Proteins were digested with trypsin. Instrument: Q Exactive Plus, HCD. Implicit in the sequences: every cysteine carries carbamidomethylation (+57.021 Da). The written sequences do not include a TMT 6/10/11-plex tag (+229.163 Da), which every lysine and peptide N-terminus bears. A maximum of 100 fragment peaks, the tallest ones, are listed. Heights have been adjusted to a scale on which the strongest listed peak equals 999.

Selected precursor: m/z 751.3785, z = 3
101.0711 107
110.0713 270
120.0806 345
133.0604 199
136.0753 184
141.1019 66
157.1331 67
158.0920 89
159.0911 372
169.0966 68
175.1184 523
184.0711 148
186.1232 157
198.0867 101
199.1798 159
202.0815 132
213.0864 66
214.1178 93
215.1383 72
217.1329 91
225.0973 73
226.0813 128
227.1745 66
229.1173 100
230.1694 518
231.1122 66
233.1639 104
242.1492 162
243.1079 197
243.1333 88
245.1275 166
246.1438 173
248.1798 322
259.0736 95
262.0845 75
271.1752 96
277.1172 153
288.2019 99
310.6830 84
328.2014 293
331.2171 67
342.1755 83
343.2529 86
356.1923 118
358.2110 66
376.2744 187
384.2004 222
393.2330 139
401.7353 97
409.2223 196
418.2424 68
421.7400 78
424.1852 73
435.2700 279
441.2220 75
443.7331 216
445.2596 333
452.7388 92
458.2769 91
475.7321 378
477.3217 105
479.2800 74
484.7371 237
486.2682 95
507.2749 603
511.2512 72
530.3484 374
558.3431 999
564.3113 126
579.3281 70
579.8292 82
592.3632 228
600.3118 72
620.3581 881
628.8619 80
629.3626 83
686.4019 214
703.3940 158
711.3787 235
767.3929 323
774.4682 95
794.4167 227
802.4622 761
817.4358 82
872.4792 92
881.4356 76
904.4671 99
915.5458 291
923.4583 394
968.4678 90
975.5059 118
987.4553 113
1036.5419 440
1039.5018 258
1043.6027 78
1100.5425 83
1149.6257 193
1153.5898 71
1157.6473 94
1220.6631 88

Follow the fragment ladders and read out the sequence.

The precursor at m/z 751.3785, charge 3+, has a neutral mass of 2251.114 Da.

y series, C-terminal end first, starting from the mass of water plus a proton (19.018):
y1 175.1184: +156.1006 = R
y2 288.2019: +113.0835 = L/I
y3 435.2700: +147.0681 = F
y4 564.3113: +129.0413 = E
y5 711.3787: +147.0674 = F
y7 987.4553: +276.0766 = maybe E + M(+15.99); order not shown
y8 1100.5425: +113.0872 = L/I
Gap from the last y ion to MH+: 1151.58 = an unassigned stretch

In the b series, reading runs from the N-terminus and begins at a proton (1.007):
b1 393.2330: +392.2257 = Y with the terminal +229.16
b2 507.2749: +114.0419 = N
b3 620.3581: +113.0832 = L/I
b4 767.3929: +147.0348 = M(+15.99)
b5 881.4356: +114.0427 = N
b6 968.4678: +87.0322 = S
b7 1039.5018: +71.0340 = A

Joining the ladders at b 1039.5018 and y 1100.5425: 113.08 = L/I

So far the sequence reads YNLM(+15.99)NSALL(276.0766 Da)FEFLR, with masses in place of the unread parts. L is written for L/I.

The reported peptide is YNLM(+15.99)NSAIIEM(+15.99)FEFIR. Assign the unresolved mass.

276.0766 = EM(+15.99) (calculated 276.078)
The peptide's calculated mass is 2251.122 Da.

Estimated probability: 0.99
Identified fragments: 620.3581 b3, 507.2749 b2, 175.1184 y1, 230.1694 whole tag, 1036.5419 y8-CH4SO, 923.4583 y7-CH4SO, 120.0806 imm F, 767.3929 b4, 435.2700 y3, 1039.5018 b7, 711.3787 y5, 592.3632 a3, 794.4167 y6-CH4SO, 1149.6257 y9-CH4SO, 136.0753 imm Y, 703.3940 b4-CH4SO, 393.2330 b1, 564.3113 y4, 356.1923 y5²⁺, 975.5059 b7-CH4SO, 987.4553 y7, 904.4671 b6-CH4SO, 288.2019 y2, 271.1752 y2-NH3, 968.4678 b6, 158.0920 y1-NH3, 1220.6631 y10-CH4SO, 1100.5425 y8, 817.4358 b5-CH4SO, 881.4356 b5, 479.2800 a2, 424.1852 internal FEF, 418.2424 y3-NH3